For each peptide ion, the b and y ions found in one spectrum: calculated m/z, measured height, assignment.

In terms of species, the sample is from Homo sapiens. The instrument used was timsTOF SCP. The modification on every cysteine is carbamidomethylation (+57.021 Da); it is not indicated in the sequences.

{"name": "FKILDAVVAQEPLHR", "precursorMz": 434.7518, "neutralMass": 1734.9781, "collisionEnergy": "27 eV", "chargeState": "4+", "Mz": [312.178, 389.255, 425.262, 522.315, 651.357, 688.403], "I": [999, 352, 661, 703, 324, 267], "assignment": ["y2", "b3", "y3", "y4", "y5", "b6"]}

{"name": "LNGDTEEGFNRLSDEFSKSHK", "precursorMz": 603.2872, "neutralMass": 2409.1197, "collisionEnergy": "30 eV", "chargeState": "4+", "Mz": [293.669, 367.203, 371.204, 400.183, 431.725, 489.238, 499.299, 532.754, 586.331, 589.296, 717.336, 733.399, 759.316, 774.850, 826.413, 862.442, 890.934, 955.456, 977.469, 1005.979, 1064.501], "I": [873, 999, 87, 87, 562, 659, 669, 776, 708, 766, 650, 349, 359, 330, 630, 485, 747, 242, 262, 388, 776], "assignment": ["y5^2+", "y6^2+", "y3", "b4", "y7^2+", "y8^2+", "y4", "y9^2+", "y5", "y10^2+", "b13^2+", "y6", "b7", "b14^2+", "y14^2+", "y7", "y15^2+", "y16^2+", "y8", "y17^2+", "y9"]}

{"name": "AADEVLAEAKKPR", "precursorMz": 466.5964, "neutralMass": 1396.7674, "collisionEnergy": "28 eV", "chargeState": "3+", "Mz": [258.108, 272.172, 300.203, 364.724, 400.243, 400.267, 456.785, 499.761, 506.319, 528.362, 570.840, 599.399, 628.354, 663.872, 728.441, 799.478, 912.562], "I": [239, 410, 301, 310, 999, 239, 216, 216, 333, 333, 185, 279, 590, 562, 257, 405, 203], "assignment": ["b3", "y2", "y5^2+", "y6^2+", "y7^2+", "y3", "y8^2+", "b10^2+", "y9^2+", "y4", "y10^2+", "y5", "y11^2+", "y12^2+", "y6", "y7", "y8"]}

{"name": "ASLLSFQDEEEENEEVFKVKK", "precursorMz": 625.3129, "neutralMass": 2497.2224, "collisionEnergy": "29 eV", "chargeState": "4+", "Mz": [272.160, 275.208, 325.223, 374.276, 385.245, 472.277, 502.371, 560.822, 619.345, 625.343, 649.440, 689.864, 748.508, 754.386, 818.907, 876.420, 877.551, 940.450, 991.473, 1006.593, 1120.636, 1249.679], "I": [396, 597, 503, 369, 335, 999, 295, 657, 148, 442, 784, 154, 67, 416, 416, 322, 355, 315, 362, 127, 87, 121], "assignment": ["b3", "y2", "y5^2+", "y3", "b4", "b5", "y4", "y9^2+", "b6", "y10^2+", "y5", "y11^2+", "y6", "y12^2+", "y13^2+", "y14^2+", "y7", "y15^2+", "b9", "y8", "y9", "y10"]}

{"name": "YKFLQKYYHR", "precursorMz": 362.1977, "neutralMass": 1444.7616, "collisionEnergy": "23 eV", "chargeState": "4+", "Mz": [292.166, 312.178, 383.703, 439.234, 475.241, 552.318, 636.332, 638.305, 766.399, 1154.611], "I": [125, 400, 737, 312, 250, 712, 562, 999, 587, 112], "assignment": ["b2", "y2", "y5^2+", "b3", "y3", "b4", "b9^2+", "y4", "y5", "y8"]}